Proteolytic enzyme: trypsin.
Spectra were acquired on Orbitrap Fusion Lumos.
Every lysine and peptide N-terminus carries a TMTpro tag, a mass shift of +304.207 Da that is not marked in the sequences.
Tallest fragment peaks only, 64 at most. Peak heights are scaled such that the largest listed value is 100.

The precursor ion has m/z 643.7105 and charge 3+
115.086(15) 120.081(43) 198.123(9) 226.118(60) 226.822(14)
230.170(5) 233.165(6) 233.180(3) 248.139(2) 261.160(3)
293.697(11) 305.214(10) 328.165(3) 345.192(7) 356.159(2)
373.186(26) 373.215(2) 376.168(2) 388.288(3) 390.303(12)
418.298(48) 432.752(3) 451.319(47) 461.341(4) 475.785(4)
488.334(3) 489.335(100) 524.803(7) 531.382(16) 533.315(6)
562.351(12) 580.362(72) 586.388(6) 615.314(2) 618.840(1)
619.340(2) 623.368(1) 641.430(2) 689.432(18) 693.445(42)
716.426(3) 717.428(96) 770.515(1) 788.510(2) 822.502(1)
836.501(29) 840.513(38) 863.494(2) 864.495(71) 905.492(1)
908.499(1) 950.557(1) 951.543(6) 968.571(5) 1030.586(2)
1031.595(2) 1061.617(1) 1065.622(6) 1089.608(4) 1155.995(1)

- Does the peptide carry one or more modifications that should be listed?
  No modifications to list.

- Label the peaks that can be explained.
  [(120.081, "imm. F"), (198.123, "int. PQ-CO"), (226.118, "int. PQ"), (233.165, "int. FL-CO"), (261.160, "int. FL"), (305.214, "intact tag"), (373.186, "int. FPQ"), (376.168, "int. PMF"), (390.303, "a1"), (418.298, "b1"), (451.319, "y1"), (461.341, "a2"), (475.785, "y5-H2O^2"), (489.335, "b2"), (524.803, "y6-NH3^2"), (533.315, "y6^2"), (562.351, "y2-H2O"), (580.362, "y2"), (586.388, "b3"), (615.314, "int. PQFLE"), (689.432, "a4"), (693.445, "y3"), (717.428, "b4"), (822.502, "y4-H2O"), (836.501, "a5"), (840.513, "y4"), (864.495, "b5"), (950.557, "y5-H2O"), (951.543, "y5-NH3"), (968.571, "y5"), (1061.617, "a7"), (1065.622, "y6"), (1089.608, "b7")]

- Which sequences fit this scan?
  LAPMFPQFLEK [99%]

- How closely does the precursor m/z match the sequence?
  That is an error of +0.3 ppm, since the calculated m/z is 643.7103.

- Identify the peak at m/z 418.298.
  Peak m/z 418.298 -> b1: the first residue (L), charge 1+.

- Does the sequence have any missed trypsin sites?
  None.

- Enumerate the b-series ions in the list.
  b1, b2, b3, b4, b5 and b7.